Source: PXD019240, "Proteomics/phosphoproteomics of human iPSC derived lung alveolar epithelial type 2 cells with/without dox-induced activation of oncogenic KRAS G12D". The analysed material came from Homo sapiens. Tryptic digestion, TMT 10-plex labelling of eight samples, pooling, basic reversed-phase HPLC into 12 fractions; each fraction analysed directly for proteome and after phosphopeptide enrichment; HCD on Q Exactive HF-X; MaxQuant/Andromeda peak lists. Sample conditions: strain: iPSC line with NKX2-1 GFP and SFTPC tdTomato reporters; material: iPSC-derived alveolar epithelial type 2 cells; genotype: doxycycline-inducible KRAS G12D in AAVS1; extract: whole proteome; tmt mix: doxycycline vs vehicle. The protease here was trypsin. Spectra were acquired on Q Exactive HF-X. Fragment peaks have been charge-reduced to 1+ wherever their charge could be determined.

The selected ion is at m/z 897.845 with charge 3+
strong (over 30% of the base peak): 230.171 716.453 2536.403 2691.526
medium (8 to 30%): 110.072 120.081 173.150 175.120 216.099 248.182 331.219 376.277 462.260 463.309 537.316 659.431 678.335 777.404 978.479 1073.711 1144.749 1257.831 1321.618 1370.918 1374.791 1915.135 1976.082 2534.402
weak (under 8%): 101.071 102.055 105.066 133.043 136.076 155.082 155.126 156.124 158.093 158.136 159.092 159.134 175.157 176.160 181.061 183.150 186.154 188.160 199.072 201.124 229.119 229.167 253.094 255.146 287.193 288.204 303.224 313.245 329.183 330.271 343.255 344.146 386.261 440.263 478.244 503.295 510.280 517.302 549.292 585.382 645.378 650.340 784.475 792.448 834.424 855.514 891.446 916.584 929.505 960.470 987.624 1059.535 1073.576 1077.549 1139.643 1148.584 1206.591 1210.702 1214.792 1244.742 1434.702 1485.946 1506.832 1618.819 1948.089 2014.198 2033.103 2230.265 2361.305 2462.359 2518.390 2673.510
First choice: [+229.1629]-TMSEVGGSVEDLIAK[+229.1629]GPVSK[+229.1629], confident, 99%
Molecular formula: C109[13C]12H206N25[15N]3O37S
Theoretical neutral mass: 2690.5133 Da
Intensity explained: 60%
Bonds covered: 18 of 19
Organism: Homo sapiens
Observed mass: 2690.513 Da
Residues the ladder does not order: P17-V18
Fragment assignments: {"2691.526": "precursor", "230.171": "cleaved tag", "716.453": "y5", "1144.749": "y7", "1370.918": "y9", "678.335": "b4", "1321.618": "b11", "978.479": "b8", "1073.711": "y6", "376.277": "y1", "331.219": "b1", "659.431": "y4", "463.309": "y2", "777.404": "b5", "1976.082": "b15", "1257.831": "y8", "1915.135": "y15", "462.260": "b2", "960.470": "b8-H2O", "549.292": "b3", "1434.702": "b12", "834.424": "b6", "2033.103": "b16", "650.340": "a4", "2230.265": "y18", "1948.089": "a15", "303.224": "a1", "2014.198": "y16", "891.446": "b7", "1485.946": "y10", "102.055": "imm. E", "1077.549": "b9", "1618.819": "b14", "1206.591": "b10", "2361.305": "y19", "1059.535": "b9-H2O", "344.146": "int. VED"}